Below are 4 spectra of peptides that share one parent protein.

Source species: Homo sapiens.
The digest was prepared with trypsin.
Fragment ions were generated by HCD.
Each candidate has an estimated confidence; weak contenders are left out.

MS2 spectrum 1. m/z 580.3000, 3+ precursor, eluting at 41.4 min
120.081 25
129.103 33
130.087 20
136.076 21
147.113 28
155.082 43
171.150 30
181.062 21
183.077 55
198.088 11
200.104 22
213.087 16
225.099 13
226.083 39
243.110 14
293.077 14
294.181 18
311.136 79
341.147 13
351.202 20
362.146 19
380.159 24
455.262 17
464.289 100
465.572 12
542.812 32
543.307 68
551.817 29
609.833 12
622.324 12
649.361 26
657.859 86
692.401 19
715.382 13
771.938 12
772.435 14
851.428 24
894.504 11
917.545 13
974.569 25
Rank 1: (pyro)-QAQNPDQGPKLDLGFK, near certain
Fragment ions: immonium F = 120.081 | y1-H2O = 129.103 | y1-NH3 = 130.087 | y1 = 147.113 | a2 = 155.082 | b2 = 183.077 | internal AQ = 200.104 | internal PD = 213.087 | internal QN = 243.110 | y2 = 294.181 | b3 = 311.136 | internal PDQ = 341.147 | y3 = 351.202 | y4 = 464.289 | y10-H2O^2 = 542.812 | y10-NH3^2 = 543.307 | y10^2 = 551.817 | y12^2 = 657.859 | y6 = 692.401 | y8 = 917.545 | y9 = 974.569

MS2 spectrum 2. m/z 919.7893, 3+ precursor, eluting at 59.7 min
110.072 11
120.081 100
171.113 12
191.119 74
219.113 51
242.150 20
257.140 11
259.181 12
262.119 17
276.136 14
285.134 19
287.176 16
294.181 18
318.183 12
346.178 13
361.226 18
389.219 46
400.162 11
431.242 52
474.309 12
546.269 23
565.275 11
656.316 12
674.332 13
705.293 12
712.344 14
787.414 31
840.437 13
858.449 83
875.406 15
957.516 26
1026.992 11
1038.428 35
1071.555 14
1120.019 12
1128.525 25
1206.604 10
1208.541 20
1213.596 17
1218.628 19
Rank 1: AFIGIGFGDRGDAFDFNVALQDHFK, near certain
Fragment ions: immonium H = 110.072 | immonium F = 120.081 | internal IG = 171.113 | a2 = 191.119 | b2 = 219.113 | internal LQ = 242.150 | internal HF-CO = 257.140 | internal FN = 262.119 | internal HF = 285.134 | y2 = 294.181 | internal FIG = 318.183 | a4 = 361.226 | b4 = 389.219 | internal DHF = 400.162 | y3 = 431.242 | y4 = 546.269 | y5-H2O = 656.316 | y5 = 674.332 | y6 = 787.414 | y7-H2O = 840.437 | y7 = 858.449 | y8 = 957.516 | y9 = 1071.555 | y20-NH3^2 = 1120.019 | y20^2 = 1128.525 | b12 = 1206.604 | y22^2 = 1213.596 | y10 = 1218.628

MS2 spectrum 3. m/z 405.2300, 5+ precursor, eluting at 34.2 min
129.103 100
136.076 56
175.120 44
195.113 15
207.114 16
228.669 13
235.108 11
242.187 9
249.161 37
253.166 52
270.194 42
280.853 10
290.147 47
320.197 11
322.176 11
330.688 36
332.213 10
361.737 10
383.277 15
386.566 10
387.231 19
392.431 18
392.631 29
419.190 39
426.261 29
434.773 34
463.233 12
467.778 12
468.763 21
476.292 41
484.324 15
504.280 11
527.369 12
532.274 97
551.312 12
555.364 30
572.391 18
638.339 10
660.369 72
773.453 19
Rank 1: LRITAKGQM(ox)AYIKLEDR, near certain
Fragment ions: immonium Y = 136.076 | y1 = 175.120 | internal AY-CO = 207.114 | internal AY = 235.108 | internal IK = 242.187 | b2-NH3 = 253.166 | b2 = 270.194 | y2 = 290.147 | y5-NH3^2 = 322.176 | y5^2 = 330.688 | b7-H2O^2 = 361.737 | b3 = 383.277 | y6^2 = 387.231 | precursor-CH4SO^5 = 392.431 | precursor-CH4SO^5 iso1 = 392.631 | y3 = 419.190 | b8-NH3^2 = 426.261 | b8^2 = 434.773 | y7^2 = 468.763 | b4 = 484.324 | y8^2 = 504.280 | a5 = 527.369 | y4 = 532.274 | b5 = 555.364 | y5 = 660.369 | y6 = 773.453

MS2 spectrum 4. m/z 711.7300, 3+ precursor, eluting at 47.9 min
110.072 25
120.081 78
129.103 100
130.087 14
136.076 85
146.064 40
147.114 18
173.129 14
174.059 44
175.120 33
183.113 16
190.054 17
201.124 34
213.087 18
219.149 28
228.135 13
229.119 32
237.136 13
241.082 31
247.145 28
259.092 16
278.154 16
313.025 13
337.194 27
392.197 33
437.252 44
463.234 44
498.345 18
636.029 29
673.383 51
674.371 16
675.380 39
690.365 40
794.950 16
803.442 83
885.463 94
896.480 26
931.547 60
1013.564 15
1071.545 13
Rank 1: LDLGFKEGQTIKLNIANMK, near certain
Fragment ions: immonium F = 120.081 | y1-H2O = 129.103 | y1-NH3 = 130.087 | y1 = 147.114 | a2 = 201.124 | b2 = 229.119 | y2 = 278.154 | y3 = 392.197 | y4 = 463.234 | y6 = 690.365 | b7 = 803.442 | y8 = 931.547 | b10-H2O = 1071.545

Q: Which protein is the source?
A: Adaptin ear-binding coat-associated protein 2 (NECAP2, Q9NVZ3).

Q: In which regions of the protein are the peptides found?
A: LRITAKGQMAYIKLEDR (46-62), AFIGIGFGDRGDAFDFNVALQDHFK (103-127), QAQNPDQGPKLDLGFK (138-153), LDLGFKEGQTIKLNIANMK (148-166).

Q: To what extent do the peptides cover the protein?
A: That is 71 of 263 residues, so 27%.